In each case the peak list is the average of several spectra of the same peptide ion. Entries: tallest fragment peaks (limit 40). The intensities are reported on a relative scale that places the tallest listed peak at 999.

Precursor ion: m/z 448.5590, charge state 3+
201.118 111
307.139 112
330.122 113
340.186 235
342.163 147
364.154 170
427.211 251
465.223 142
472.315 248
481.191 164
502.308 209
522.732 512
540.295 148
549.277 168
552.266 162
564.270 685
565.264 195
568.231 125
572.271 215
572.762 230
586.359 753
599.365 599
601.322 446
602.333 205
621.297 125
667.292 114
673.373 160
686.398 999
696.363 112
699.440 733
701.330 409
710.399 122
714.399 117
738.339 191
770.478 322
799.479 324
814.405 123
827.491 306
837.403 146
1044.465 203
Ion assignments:
201.118  b2
307.139  y2
330.122  int. VDD
342.163  y6-H2O 2+
364.154  y3
465.223  y8 2+
481.191  int. DDLH
522.732  y9 2+
564.270  y5
565.264  y5 13C
572.271  y10 2+
701.330  y6
814.405  y7
1044.465  y9
Matches:
1) SLVDDLHSIGC[Carbamidomethyl]K - near certain
Elemental formula: C56H94N16O20S
Theoretical neutral mass: 1342.6551 Da
Matched intensity: 30%
Residues whose order the peaks leave open: S1-L2, S8-I9, C11-K12

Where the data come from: The biological material was derived from Zea mays. Ions fragmented via CID.